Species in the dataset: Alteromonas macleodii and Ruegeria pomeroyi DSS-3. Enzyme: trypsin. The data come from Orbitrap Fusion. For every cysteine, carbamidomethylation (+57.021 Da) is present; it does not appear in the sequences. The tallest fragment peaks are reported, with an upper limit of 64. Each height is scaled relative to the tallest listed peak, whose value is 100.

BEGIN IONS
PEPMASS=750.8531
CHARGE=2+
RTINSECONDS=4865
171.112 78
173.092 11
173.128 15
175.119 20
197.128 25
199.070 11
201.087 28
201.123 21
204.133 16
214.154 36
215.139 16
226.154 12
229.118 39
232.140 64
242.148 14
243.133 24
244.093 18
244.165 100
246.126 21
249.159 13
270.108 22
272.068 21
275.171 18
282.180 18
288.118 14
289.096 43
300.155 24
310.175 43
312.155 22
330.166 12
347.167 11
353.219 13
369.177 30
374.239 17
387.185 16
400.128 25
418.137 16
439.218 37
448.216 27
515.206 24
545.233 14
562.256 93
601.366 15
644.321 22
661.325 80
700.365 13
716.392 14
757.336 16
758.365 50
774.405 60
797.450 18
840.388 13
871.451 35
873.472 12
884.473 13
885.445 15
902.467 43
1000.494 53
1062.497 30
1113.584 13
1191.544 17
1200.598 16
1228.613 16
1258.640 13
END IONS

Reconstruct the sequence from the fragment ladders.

The precursor appears at m/z 750.8531 with charge 2+; its neutral mass is 1499.692 Da.

The y series is read from the C-terminus and starts from water plus a proton (19.018):
y1 175.119: +156.101 = R
y2 232.140: +57.021 = G
y3 347.167: +115.027 = D
y4 448.216: +101.049 = T
y5 562.256: +114.040 = N
y6 661.325: +99.069 = V
y7 774.405: +113.080 = L/I
y8 902.467: +128.062 = Q
y9 1062.497: +160.030 = C(+57.02)
y10 1191.544: +129.047 = E
From the final y ion to the whole peptide (MH+): 309.15 = a gap of unknown composition

The b ions, taken from the N-terminus, build up from a proton (1.007):
b? 310.175: +309.168 = a gap of unknown composition
b? 439.218: +129.043 = E
b? 840.388: +401.170 = a gap of unknown composition

That gives [309.168]ECQLVNTDGR; these steps do not settle the rest. Leu and Ile weigh the same, so both are written L.

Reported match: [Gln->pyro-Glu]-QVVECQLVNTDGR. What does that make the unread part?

The gap of 309.168 is [Gln->pyro-Glu]-QVV, calculated 309.169.
The peptide's calculated mass is 1499.704 Da.

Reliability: fairly high, 90%
Fragment assignments:
ion	m/z
y1+	175.119
y2+	232.140
a3+	282.180
b3+	310.175
y3+	347.167
int ECQ-H2O	400.128
int ECQ	418.137
b4+	439.218
y4+	448.216
y5-NH3+	545.233
y5+	562.256
y6+	661.325
y7+	774.405
b7+	840.388
y8-NH3+	885.445
y8+	902.467
y9+	1062.497
y10+	1191.544
Apparently also in the isolation window: VAESIEINGLDDPK (2+), giving b2+ 171.112, y2+ 244.165, b3+ 300.155, b4+ 387.185, y6+ 644.321, y7+ 758.365, y8+ 871.451, y9+ 1000.494, y10+ 1113.584